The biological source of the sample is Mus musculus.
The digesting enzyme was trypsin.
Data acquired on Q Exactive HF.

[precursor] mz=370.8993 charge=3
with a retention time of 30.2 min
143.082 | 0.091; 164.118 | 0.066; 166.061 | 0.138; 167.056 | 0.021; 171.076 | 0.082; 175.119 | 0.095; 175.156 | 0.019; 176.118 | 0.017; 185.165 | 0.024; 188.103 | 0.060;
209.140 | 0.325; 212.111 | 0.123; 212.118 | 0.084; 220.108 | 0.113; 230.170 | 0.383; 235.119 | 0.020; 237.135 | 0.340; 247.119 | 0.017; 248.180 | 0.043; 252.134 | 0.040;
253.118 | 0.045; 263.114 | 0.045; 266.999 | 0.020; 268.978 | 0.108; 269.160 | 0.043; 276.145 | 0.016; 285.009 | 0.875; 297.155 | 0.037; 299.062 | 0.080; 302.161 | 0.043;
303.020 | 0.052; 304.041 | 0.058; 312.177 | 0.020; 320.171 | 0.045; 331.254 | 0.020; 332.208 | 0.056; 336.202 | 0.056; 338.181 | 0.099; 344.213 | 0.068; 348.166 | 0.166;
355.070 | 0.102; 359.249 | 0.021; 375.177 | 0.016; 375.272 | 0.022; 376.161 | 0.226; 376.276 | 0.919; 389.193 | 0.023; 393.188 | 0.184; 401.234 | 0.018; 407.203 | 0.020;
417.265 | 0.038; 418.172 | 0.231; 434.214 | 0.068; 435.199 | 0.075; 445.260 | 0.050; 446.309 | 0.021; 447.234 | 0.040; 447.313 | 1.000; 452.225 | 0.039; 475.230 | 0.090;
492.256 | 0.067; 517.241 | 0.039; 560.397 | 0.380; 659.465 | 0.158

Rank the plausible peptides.
NTVHVLAK[TMT6plex], 98%

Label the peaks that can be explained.
376.276 y1, 447.313 y2, 560.397 y3, 659.465 y4, 452.225 b4, 359.249 y1-NH3, 297.155 b3-H2O, 434.214 b4-H2O, 435.199 b4-NH3, 188.103 a2, 320.171 int TVH-H2O, 336.202 int VHV, 338.181 int TVH, 230.170 cleaved tag

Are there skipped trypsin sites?
No, none.

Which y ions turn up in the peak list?
y1, y2, y3 and y4.

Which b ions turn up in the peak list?
b4.